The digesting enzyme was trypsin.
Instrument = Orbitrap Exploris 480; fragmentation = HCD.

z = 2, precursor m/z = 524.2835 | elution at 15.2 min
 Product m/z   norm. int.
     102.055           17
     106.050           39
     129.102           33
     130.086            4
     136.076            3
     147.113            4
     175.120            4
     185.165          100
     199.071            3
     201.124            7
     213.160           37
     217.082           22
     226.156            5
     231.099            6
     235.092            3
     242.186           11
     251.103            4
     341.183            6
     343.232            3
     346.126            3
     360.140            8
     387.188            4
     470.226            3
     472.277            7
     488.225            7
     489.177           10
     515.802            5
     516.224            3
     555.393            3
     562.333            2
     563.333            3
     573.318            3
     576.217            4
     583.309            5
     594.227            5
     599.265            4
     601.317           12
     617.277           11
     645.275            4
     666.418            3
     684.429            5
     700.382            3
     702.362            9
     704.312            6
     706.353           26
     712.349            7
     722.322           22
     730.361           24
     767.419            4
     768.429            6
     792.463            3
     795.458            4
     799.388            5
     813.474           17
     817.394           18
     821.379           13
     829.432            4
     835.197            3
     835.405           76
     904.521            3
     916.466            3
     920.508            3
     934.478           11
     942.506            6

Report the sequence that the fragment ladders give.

A neutral mass of 1046.552 Da follows from the precursor at m/z 524.2835 with charge 2+.

y ladder (C-terminus first), start = water + proton (19.018):
y1 106.050: +87.032 = S
y2 235.092: +129.042 = E
y ion 594.227: +359.135 = a gap (residues unknown)
y ion 722.322: +128.095 = K
y ion 835.405: +113.083 = L/I
y ion 934.478: +99.073 = V
Difference between MH+ and the last y ion: 113.08 = L/I

b ions, from the N-terminus, starting at a proton (1.007):
b2 213.160: +212.153 = a gap that could be L/I + V
b ion 684.429: +471.269 = a gap (residues unknown)
b ion 813.474: +129.045 = E
Between the last b ion and the whole peptide (MH+ - H2O): 216.08 = a gap that could be C + L/I, or D + T, or E + S

b 684.429 plus y 594.227 differs from the neutral mass plus two protons by 230.09 = a gap that could be E + T, or M + V

The steps fix LVLK[230.09 Da]EES, where a mass stands for residues that they leave open. I and L are not distinguished.

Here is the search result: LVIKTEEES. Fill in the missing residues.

- TE: calculated 230.090, observed 230.09
Total: 1046.550 Da calculated, 1046.552 Da from the precursor.

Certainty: secure, 99%
Explained peaks:
102.055 immonium E
106.050 y1
185.165 a2
213.160 b2
217.082 y2-H2O
231.099 internal-TE
235.092 y2
242.186 internal-IK
343.232 internal-IKT
346.126 y3-H2O
360.140 internal-TEE
472.277 internal-IKTE
576.217 y5-H2O
594.227 y5
666.418 b6-H2O
684.429 b6
704.312 y6-H2O
722.322 y6
795.458 b7-H2O
813.474 b7
817.394 y7-H2O
835.405 y7
916.466 y8-H2O
934.478 y8